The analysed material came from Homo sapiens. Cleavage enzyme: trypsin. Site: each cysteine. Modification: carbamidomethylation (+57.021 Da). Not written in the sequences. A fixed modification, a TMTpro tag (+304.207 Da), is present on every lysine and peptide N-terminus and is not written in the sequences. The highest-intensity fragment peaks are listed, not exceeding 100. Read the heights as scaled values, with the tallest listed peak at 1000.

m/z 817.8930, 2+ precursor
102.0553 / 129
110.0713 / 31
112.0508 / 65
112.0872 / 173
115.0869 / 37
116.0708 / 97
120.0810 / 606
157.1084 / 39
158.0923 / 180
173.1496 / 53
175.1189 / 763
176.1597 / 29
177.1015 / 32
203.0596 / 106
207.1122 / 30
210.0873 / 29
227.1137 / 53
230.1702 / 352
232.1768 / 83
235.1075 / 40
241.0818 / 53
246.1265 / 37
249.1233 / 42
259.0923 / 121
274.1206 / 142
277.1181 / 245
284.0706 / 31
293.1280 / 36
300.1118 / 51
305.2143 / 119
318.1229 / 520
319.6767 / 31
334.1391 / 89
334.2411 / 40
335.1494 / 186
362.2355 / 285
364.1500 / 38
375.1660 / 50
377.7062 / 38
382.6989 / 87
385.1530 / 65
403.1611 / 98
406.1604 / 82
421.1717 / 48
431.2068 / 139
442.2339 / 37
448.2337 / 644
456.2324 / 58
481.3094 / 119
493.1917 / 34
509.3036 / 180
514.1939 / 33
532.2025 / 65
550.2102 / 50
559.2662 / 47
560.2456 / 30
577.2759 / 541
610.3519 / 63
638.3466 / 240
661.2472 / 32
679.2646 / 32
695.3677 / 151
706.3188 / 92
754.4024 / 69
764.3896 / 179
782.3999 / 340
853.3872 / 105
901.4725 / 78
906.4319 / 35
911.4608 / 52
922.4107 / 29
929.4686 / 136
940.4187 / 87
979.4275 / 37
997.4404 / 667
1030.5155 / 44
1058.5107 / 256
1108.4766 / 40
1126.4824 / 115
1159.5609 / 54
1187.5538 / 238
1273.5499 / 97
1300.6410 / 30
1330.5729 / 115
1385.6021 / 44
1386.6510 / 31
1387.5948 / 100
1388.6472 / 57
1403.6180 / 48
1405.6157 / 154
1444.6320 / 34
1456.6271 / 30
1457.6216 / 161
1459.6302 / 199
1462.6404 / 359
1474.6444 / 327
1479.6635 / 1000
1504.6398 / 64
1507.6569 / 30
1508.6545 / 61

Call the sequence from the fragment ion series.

Since the precursor at m/z 817.8930 has charge 2+, its neutral mass is 1633.771 Da.

y series, read from the C-terminus, starting from water plus a proton (19.018):
y1 175.1189: +156.1011 = R
y2 335.1494: +160.0305 = C(+57.02)
y3 448.2337: +113.0843 = L/I
y4 577.2759: +129.0422 = E
y5 706.3188: +129.0429 = E
y6 853.3872: +147.0684 = F
y7 940.4187: +87.0315 = S
y8 997.4404: +57.0217 = G
y9 1126.4824: +129.0420 = E
y10 1273.5499: +147.0675 = F
Delta mass, final y ion to intact peptide (MH+): 361.23 = G with the terminal +304.21

b ladder from the N-terminus, baseline proton = 1.007:
b1 362.2355: +361.2282 = G with the terminal +304.21
b2 509.3036: +147.0681 = F
b3 638.3466: +129.0430 = E
b4 695.3677: +57.0211 = G
b5 782.3999: +87.0322 = S
b6 929.4686: +147.0687 = F
b7 1058.5107: +129.0421 = E
b8 1187.5538: +129.0431 = E
b9 1300.6410: +113.0872 = L/I
Going from the last b ion to the whole peptide (MH+ minus water): 316.13 = possibly C(+57.02) + R

The peptide that matches is GFEGSFEELCR, with a calculated mass of 1633.773 Da. The masses do not tell L from I, so that choice is not read from the ladders.

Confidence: 0.99
Annotation: y1+ = 175.1189, y8+ = 997.4404, y3+ = 448.2337, imm F = 120.0810, y4+ = 577.2759, y2-NH3+ = 318.1229, b5+ = 782.3999, b1+ = 362.2355, b7+ = 1058.5107, int FE = 277.1181, b3+ = 638.3466, b8+ = 1187.5538, y2+ = 335.1494, y1-NH3+ = 158.0923, b2+ = 509.3036, b5-H2O+ = 764.3896, imm R-NH3 = 112.0872, b4+ = 695.3677, int LC = 274.1206, y3-NH3+ = 431.2068, b6+ = 929.4686, imm E = 102.0553, int EE = 259.0923, intact tag = 305.2143, a2+ = 481.3094, y9+ = 1126.4824, y6+ = 853.3872, int ELC = 403.1611, y10+ = 1273.5499, y5+ = 706.3188, int FEG = 334.1391, y7+ = 940.4187, int FEE = 406.1604, a6+ = 901.4725, a5+ = 754.4024, int ELC-H2O = 385.1530, a3+ = 610.3519, a8+ = 1159.5609, int EE-H2O = 241.0818, b6-H2O+ = 911.4608, int FEGS = 421.1717, y4-H2O+ = 559.2662, a7+ = 1030.5155, int FE-CO = 249.1233, a1+ = 334.2411, int SF = 235.1075, y9-H2O+ = 1108.4766, y1-H2O+ = 157.1084, int SFE = 364.1500, y8-H2O+ = 979.4275, int LC-CO = 246.1265, int SFEE = 493.1917, y4-NH3+ = 560.2456, int SF-CO = 207.1122, b9+ = 1300.6410, y7-H2O+ = 922.4107